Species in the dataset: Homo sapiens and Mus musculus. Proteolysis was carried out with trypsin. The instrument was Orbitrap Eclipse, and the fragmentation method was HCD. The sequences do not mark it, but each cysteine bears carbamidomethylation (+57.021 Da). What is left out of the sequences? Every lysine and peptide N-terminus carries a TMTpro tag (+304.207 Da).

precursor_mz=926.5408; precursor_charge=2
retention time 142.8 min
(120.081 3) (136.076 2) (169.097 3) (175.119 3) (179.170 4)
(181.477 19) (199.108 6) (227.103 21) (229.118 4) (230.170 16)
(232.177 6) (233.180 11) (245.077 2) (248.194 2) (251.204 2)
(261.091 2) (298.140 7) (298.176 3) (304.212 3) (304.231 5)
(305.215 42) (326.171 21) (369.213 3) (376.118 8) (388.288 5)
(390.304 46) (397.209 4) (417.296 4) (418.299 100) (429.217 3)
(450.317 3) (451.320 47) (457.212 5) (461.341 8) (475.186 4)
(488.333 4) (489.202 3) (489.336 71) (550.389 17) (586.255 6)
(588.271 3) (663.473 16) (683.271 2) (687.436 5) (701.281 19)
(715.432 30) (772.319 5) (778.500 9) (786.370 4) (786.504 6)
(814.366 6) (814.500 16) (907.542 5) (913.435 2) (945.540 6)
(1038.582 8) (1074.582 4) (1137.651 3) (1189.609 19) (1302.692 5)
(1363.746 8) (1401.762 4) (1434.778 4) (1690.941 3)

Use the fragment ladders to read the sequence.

Precursor at m/z 926.5408 and 2+, hence neutral mass 1851.067 Da.

y ions in order from the C-terminus, measured from water plus a proton (19.018):
y1 451.320: +432.302 = K(+304.21)
y2 550.389: +99.069 = V
y3 663.473: +113.084 = L/I
y4 778.500: +115.027 = D
y5 907.542: +129.042 = E
y6 1038.582: +131.040 = M
y7 1137.651: +99.069 = V
y9 1363.746: +226.095 = a gap (could be E + P, in either order)
y10 1434.778: +71.032 = A
Whole peptide (MH+) minus the last y ion: 417.30 = L/I with the terminal +304.21

Reading from the N-terminal end, the b series starts at a proton (1.007):
b1 418.299: +417.292 = L/I with the terminal +304.21
b2 489.336: +71.037 = A
b4 715.432: +226.096 = a gap (could be E + P, in either order)
b5 814.500: +99.068 = V
b6 945.540: +131.040 = M
b7 1074.582: +129.042 = E
b8 1189.609: +115.027 = D
b9 1302.692: +113.083 = L/I
b10 1401.762: +99.070 = V
From the last b ion to the whole peptide (MH+ - H2O): 432.30 = K(+304.21)

Together the steps give LA<226.096>VMEDLVK, with each open stretch written as its mass. Read L as L or I.

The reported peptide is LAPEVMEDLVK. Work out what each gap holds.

Gap 226.096 -> PE (226.095)
Whole peptide: calculated 1851.067 Da, measured 1851.067.

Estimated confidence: almost certain, 99%
Peaks accounted for: 169.097 -> AP internal, 199.108 -> PE-CO internal, 227.103 -> PE internal, 229.118 -> EV internal, 245.077 -> ED internal, 261.091 -> ME internal, 298.140 -> APE internal, 305.215 -> whole tag, 326.171 -> PEV internal, 376.118 -> MED internal, 390.304 -> a1, 397.209 -> APEV internal, 418.299 -> b1, 451.320 -> y1, 457.212 -> PEVM internal, 461.341 -> a2, 475.186 -> VMED internal, 489.202 -> EVME internal, 489.336 -> b2, 550.389 -> y2, 586.255 -> PEVME internal, 663.473 -> y3, 687.436 -> a4, 701.281 -> PEVMED internal, 715.432 -> b4, 778.500 -> y4, 786.504 -> a5, 814.500 -> b5, 907.542 -> y5, 945.540 -> b6, 1038.582 -> y6, 1074.582 -> b7, 1137.651 -> y7, 1189.609 -> b8, 1302.692 -> b9, 1363.746 -> y9, 1401.762 -> b10, 1434.778 -> y10